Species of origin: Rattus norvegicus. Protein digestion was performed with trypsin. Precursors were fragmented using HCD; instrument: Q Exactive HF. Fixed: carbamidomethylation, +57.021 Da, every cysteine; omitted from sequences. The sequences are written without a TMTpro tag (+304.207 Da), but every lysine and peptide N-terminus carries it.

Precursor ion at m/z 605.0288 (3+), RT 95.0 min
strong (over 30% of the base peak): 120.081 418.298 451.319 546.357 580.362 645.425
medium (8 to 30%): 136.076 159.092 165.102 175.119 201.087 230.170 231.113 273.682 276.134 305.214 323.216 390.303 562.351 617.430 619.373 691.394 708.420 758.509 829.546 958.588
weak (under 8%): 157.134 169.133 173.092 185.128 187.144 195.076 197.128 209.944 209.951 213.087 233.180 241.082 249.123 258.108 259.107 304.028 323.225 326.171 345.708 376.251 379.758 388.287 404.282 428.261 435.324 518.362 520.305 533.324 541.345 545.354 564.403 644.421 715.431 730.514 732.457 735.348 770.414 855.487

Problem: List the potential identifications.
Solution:
- LQVLAEFQEK 0.99

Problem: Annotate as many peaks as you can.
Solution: 120.081 -> imm. F, 157.134 -> LA-CO internal, 173.092 -> AE-CO internal, 185.128 -> LA internal, 201.087 -> AE internal, 258.108 -> QE internal, 276.134 -> FQ internal, 305.214 -> intact tag, 345.708 -> y3-H2O 2+, 390.303 -> a1, 418.298 -> b1, 451.319 -> y1, 518.362 -> a2, 546.357 -> b2, 562.351 -> y2-H2O, 580.362 -> y2, 617.430 -> a3, 645.425 -> b3, 691.394 -> y3-NH3, 708.420 -> y3, 730.514 -> a4, 758.509 -> b4, 829.546 -> b5, 855.487 -> y4, 958.588 -> b6

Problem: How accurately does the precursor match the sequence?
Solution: From the calculated m/z, 605.0287, an error of +0.2 ppm follows.

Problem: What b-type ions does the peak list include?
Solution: b1, b2, b3, b4, b5 and b6.

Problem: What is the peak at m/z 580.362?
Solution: m/z 580.362 = y2; the last 2 residues (EK), charge 1+.

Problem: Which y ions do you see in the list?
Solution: y1, y2, y3 and y4.